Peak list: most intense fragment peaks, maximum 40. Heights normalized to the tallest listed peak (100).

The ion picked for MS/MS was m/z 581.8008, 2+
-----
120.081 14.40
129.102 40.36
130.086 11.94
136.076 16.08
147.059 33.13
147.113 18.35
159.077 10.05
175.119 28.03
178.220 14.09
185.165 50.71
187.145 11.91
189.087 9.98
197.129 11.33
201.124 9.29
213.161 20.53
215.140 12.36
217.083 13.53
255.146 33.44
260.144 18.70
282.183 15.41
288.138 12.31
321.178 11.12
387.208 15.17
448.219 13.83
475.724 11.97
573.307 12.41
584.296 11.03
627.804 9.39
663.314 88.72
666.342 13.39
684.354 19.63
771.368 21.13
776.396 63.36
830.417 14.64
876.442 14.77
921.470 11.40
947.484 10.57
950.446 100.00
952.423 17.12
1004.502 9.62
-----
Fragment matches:
* 175.119 = y1
* 185.165 = a2
* 189.087 = int. SE-CO
* 201.124 = int. LS
* 213.161 = b2
* 217.083 = int. SE
* 260.144 = int. LC[Propionamide]-CO
* 288.138 = int. LC[Propionamide]
* 387.208 = b3
* 448.219 = y4
* 475.724 = y8²⁺
* 663.314 = y6
* 776.396 = y7
* 950.446 = y8
Peptide call: VLC[Propionamide]LSQSEGR
P(correct): 90%
Molecular formula: C47H83N15O17S
Monoisotopic mass: 1161.5812 Da
Bonds covered: 5 of 9
Protein match: Protein RRP5 homolog (PDCD11, Q14690)
Order not shown by the fragments: V1-L2, S5-Q6, S7-G9

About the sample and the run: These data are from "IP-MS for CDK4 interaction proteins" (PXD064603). The sample analysed here came from Homo sapiens. Sample details: strain: HEK-293T; material: cells; genotype: Flag-CDK4 overexpression; treatment: anti-Flag immunoprecipitation; time: 48 h after transfection; extract: Flag M2-agarose pull-down, SDS-PAGE. Protein digestion was performed with trypsin. The measurements used Orbitrap Fusion Lumos as the mass spectrometer and HCD for fragmentation.